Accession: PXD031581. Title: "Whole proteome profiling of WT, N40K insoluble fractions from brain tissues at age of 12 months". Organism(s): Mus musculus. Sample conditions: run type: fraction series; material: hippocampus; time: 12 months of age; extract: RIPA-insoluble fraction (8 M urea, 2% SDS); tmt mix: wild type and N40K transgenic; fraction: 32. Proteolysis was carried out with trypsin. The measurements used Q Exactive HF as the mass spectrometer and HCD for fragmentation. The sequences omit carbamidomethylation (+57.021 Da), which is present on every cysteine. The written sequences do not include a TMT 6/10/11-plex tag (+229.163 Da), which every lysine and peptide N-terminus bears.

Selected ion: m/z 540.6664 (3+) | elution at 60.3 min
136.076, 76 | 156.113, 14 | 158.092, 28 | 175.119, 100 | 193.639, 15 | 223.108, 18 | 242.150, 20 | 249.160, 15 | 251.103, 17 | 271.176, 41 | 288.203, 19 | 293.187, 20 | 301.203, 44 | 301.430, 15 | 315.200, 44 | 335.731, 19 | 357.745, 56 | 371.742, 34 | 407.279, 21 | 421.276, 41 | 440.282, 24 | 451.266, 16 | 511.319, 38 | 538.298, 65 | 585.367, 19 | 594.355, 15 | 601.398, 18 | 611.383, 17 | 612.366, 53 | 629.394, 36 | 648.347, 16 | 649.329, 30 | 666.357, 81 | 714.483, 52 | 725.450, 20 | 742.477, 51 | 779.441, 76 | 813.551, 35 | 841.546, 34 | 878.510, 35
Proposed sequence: RAATIVIQSYLR (confident, 99%)
Calculated mass: 1618.9722 Da
Precursor mass error: +3.2 ppm
Bond coverage: 9 of 11
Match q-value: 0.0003
Source protein: Unconventional myosin-Va (Myo5a, Q99104)
Protein positions: 838-849
Measured neutral mass: 1618.977 Da
Annotation:
175.119 y1 +R
288.203 y2 +L
451.266 y3 +Y
538.298 y4 +S
666.357 y5 +Q
779.441 y6 +I
878.510 y7 +V
193.639 b1(2+) +R
629.394 b4 +AAT
315.200 b4(2+)
742.477 b5 +I
371.742 b5(2+)
841.546 b6 +V
421.276 b6(2+)
585.367 b9(2+) +IQS
158.092 y1-NH3
271.176 y2-NH3
648.347 y5-H2O
649.329 y5-NH3
440.282 b2-NH3
511.319 b3-NH3
611.383 b4-H2O
612.366 b4-NH3
725.450 b5-NH3
601.398 a4
714.483 a5
813.551 a6
223.108 int. SY-CO
242.150 int. IQ
251.103 int. SY
136.076 Imm-Y